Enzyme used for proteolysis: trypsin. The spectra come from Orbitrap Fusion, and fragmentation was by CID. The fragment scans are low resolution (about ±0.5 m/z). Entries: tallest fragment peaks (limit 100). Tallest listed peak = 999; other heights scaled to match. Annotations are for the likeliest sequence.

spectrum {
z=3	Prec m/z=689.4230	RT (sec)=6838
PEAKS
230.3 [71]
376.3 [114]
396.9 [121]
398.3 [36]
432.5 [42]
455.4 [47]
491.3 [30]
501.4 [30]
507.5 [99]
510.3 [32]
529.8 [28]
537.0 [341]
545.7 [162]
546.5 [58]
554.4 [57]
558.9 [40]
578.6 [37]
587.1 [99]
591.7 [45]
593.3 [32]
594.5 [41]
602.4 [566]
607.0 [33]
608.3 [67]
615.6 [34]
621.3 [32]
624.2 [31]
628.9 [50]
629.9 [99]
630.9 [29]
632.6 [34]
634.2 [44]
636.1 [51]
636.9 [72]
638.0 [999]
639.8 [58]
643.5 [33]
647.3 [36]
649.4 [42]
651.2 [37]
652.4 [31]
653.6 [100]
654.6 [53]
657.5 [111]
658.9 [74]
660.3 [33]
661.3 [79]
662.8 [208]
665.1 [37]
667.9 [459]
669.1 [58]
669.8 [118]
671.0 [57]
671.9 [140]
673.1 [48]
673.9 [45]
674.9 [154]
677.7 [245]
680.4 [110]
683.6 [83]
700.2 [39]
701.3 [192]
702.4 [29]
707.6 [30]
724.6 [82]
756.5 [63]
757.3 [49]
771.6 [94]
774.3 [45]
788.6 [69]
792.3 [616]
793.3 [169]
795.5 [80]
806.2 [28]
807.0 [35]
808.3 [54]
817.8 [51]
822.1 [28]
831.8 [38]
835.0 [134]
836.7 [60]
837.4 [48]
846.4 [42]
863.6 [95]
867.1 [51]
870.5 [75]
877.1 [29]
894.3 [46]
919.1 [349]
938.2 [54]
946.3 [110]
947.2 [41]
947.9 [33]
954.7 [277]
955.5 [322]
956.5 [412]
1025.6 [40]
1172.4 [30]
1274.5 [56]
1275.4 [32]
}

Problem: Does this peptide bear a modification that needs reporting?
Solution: Yes, the peptide is modified: a TMT 6/10/11-plex tag on the N-terminus and a TMT 6/10/11-plex tag on K10.

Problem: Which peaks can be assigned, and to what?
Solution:
y5 491.3
y7 701.3
y9^2 587.1
y11^2 671.9
y15^2 835.0
y16^2 870.5
b2 398.3
b3 455.4
b4 554.4
b6 724.6
b7 795.5
b12^2 788.6
b10-NH3^2 or b10-H2O^2 674.9
y7+i 702.4

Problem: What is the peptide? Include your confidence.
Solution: (tmt)-PAGVLGAVNK(tmt)PLSATGR, probability 99%

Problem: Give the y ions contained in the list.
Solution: y5, y7, y9, y11, y15 and y16.

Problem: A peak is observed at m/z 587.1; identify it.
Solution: m/z 587.1 is labelled y9^2, which refers to the last 9 residues (NKPLSATGR), charge 2+.